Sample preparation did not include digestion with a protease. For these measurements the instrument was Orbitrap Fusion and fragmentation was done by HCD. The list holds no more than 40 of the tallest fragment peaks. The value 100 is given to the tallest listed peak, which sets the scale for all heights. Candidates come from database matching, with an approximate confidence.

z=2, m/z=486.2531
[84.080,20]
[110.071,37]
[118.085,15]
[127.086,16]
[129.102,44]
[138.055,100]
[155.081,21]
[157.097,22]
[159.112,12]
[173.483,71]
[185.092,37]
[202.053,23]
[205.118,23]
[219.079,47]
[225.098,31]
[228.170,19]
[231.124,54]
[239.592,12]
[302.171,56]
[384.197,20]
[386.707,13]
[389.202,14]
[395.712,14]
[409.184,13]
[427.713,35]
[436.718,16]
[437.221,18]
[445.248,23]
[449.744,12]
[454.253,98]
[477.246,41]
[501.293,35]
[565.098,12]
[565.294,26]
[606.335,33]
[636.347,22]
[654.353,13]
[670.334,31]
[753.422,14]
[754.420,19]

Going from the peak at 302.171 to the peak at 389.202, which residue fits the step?
The distance between the peaks is 87.031, which fits the residue mass of serine (S), 87.032.

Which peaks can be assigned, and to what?
ion	m/z
y1 +V	118.085
y2 +S	205.118
y3 +P	302.171
y4 +S	389.202
y6 +KH	654.353
y7 +V	753.422
b2 +AM[+15.9949]	219.079
b6	670.334
b7^2 +P	384.197
b8^2 +S	427.713
y6-H2O	636.347
b2-CH4SO	155.081
b5-H2O	565.294
b6-CH4SO	606.335
precursor-CH4SO^2	454.253
precursor-H2O^2	477.246
int HSPS	409.184
Imm-K-NH3	84.080
Imm-H	110.071

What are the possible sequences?
AM[+15.9949]VKHSPSV - 99%

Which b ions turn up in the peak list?
b2, b6, b7 and b8.

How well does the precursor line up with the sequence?
The theoretical value, m/z 486.2526, yields a relative error of +1.1 ppm.

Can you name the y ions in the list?
y1, y2, y3, y4, y6 and y7.

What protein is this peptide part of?
Probable helicase senataxin (SETX, Q7Z333), residues 1947 to 1955.